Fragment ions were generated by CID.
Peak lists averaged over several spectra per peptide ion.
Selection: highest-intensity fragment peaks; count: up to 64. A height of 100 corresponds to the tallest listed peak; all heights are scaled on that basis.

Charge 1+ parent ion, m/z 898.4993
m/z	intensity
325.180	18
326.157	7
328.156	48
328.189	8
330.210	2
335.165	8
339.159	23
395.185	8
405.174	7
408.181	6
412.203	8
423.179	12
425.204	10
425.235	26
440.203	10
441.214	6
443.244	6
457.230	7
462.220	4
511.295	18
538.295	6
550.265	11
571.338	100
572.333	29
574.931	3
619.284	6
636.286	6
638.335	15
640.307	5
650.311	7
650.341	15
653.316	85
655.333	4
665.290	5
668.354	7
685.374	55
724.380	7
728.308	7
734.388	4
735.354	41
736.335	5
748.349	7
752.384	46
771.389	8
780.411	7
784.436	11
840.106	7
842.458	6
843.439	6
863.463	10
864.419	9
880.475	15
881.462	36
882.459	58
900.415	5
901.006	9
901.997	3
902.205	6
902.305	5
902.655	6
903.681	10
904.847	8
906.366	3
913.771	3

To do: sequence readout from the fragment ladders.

A neutral mass of 897.492 Da follows from the precursor at m/z 898.4993 with charge 1+.

Take water plus a proton (19.018) as the start and read the y series from the C-terminus:
y 571.338: +552.320 = a gap that this step does not resolve
y 685.374: +114.036 = N
y 784.436: +99.062 = V
From the last y ion up to MH+: 114.06 = N

b ions in order from the N-terminus, measured from a proton (1.007):
b 328.156: +327.149 = a gap that this step does not resolve
b 425.204: +97.048 = P
b 538.295: +113.091 = L/I
b 653.316: +115.021 = D
b 752.384: +99.068 = V
Spacing between the final b ion and MH+ minus water: 128.10 = K

Result: NVNPIDVK, 897.492 Da (calculated). Telling L from I takes more than these masses.

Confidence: 99%
Peaks accounted for: y5 571.338; b6 653.316; y6 685.374; b3 328.156; b7 752.384; b7-NH3 735.354; parent-NH3 881.462; y5 isotope 572.333; PIDV internal 425.235; NPI internal 325.180; parent-H2O 880.475; y7 784.436; NPID internal 440.203; b4 425.204; y6-NH3 668.354; a7 724.380; b5 538.295; NPID internal isotope 441.214; b6-NH3 636.286; b4-NH3 408.181; b7-H2O 734.388